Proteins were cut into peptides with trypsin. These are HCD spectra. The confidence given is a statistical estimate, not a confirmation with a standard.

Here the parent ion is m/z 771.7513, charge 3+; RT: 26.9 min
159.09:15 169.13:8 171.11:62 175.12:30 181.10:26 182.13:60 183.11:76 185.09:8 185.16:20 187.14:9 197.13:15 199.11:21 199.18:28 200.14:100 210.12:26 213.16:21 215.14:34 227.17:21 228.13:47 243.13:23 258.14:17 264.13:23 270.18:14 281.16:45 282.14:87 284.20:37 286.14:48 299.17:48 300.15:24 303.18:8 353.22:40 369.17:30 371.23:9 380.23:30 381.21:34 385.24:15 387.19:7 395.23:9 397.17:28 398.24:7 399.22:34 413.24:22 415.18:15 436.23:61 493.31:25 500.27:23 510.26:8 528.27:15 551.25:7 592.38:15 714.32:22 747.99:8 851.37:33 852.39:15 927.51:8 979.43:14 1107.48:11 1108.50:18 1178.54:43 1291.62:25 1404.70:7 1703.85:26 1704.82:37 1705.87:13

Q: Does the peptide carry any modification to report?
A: Modifications to report: none.

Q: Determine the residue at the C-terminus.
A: Arginine [R].

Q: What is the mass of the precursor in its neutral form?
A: 2312.232 Da = 3 × (m/z − 1.00728).

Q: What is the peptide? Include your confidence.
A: QVAVLVPTTLLAQQHYDNFR 99%

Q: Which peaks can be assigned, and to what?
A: 169.13 is internal VP-CO | 171.11 is internal VA | 175.12 is y1 | 181.10 is internal PT-H2O | 185.16 is internal VL-CO | 187.14 is internal TL-CO | 197.13 is internal VP | 199.11 is internal PT | 199.18 is internal LL-CO | 200.14 is a2 | 210.12 is b2-H2O | 213.16 is internal VL | 215.14 is internal TL | 227.17 is internal LL | 228.13 is b2 | 270.18 is internal VAV | 281.16 is b3-H2O | 282.14 is b3-NH3 | 284.20 is internal AVL | 299.17 is b3 | 300.15 is internal PTT | 380.23 is b4-H2O | 381.21 is b4-NH3 | 398.24 is b4 | 399.22 is internal VPTT | 413.24 is internal PTTL | 436.23 is y3 | 493.31 is b5-H2O | 551.25 is y4 | 592.38 is b6-H2O | 714.32 is y5 | 851.37 is y6 | 979.43 is y7 | 1107.48 is y8 | 1178.54 is y9 | 1291.62 is y10 | 1404.70 is y11 | 1703.85 is y14

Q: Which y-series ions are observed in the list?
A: y1, y3, y4, y5, y6, y7, y8, y9, y10, y11 and y14.

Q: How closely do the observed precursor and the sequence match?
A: The calculated m/z comes out at 771.7498, for an error of +1.9 ppm.

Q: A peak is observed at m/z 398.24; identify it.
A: The peak at m/z 398.24 is b4: the first 4 residues (QVAV), charge 1+.

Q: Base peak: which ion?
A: At m/z 200.14 the ion is a2, which denotes the first 2 residues (QV), charge 1+, minus CO.